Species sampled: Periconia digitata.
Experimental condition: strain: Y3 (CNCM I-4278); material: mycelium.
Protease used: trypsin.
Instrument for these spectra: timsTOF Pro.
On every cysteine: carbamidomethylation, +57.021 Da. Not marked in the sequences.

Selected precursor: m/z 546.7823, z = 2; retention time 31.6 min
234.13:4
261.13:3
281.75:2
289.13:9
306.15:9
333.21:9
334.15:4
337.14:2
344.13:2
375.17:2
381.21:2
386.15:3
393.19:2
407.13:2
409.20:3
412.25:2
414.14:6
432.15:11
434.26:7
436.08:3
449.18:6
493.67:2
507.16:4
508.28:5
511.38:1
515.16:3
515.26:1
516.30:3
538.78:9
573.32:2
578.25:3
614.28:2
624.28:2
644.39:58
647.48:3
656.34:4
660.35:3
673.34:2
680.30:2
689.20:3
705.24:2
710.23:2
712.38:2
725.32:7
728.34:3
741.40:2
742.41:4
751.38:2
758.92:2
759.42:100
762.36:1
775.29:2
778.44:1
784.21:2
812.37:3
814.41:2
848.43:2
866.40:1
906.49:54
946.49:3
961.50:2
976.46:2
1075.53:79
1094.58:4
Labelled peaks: a2 = 306.15 | y3 = 333.21 | b2 = 334.15 | y4 = 434.26 | b3 = 449.18 | y6 = 644.39 | y7-H2O = 741.40 | y7 = 759.42 | y8 = 906.49
Peptide matches:
  WFDPITVSK (prob. 0.99)
Calculated mass: 1091.5651 Da
Error: -13.8 ppm
Explained intensity: 51%
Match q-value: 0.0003
Residues whose order the peaks leave open: P4-I5, V7-K9